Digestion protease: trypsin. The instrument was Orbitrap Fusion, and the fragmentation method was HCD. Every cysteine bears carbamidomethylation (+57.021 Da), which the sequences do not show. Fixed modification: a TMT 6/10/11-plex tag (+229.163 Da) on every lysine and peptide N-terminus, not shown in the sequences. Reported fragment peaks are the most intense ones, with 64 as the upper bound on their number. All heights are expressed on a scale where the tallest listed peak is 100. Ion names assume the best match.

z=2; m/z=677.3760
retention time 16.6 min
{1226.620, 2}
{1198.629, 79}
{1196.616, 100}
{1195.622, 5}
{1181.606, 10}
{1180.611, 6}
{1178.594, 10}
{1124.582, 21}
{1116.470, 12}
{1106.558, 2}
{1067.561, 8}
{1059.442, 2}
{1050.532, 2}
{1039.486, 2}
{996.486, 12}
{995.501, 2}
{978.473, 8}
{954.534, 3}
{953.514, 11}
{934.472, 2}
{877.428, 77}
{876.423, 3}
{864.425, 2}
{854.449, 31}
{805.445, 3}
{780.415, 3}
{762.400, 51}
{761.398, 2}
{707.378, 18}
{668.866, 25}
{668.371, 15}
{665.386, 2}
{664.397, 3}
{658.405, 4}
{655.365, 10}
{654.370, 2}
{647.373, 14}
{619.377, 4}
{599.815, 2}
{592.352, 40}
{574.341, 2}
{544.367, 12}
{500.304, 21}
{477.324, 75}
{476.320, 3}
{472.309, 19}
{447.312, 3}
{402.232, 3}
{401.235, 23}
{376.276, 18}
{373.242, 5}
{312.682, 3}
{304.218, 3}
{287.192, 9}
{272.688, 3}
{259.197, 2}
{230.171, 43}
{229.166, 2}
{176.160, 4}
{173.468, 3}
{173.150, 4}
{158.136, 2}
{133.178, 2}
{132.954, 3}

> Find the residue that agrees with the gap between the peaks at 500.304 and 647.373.
It works out to 147.069, which fits phenylalanine (F) (residue mass 147.068).

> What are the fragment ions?
| m/z | ion |
|---|---|
| 230.171 | intact tag |
| 259.197 | a1 |
| 287.192 | b1 |
| 373.242 | a2 |
| 376.276 | y1 |
| 401.235 | b2 |
| 472.309 | a3 |
| 477.324 | y2 |
| 500.304 | b3 |
| 574.341 | y3-H2O |
| 592.352 | y3 |
| 619.377 | a4 |
| 647.373 | b4 |
| 668.371 | p-H2O(2+) |
| 668.866 | p-NH3(2+) |
| 707.378 | y4 |
| 762.400 | b5 |
| 854.449 | y5 |
| 877.428 | b6 |
| 953.514 | y6 |
| 978.473 | b7 |
| 1050.532 | y7-NH3 |
| 1067.561 | y7 |

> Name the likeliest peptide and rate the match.
1. GNVFDDTK, probability 0.99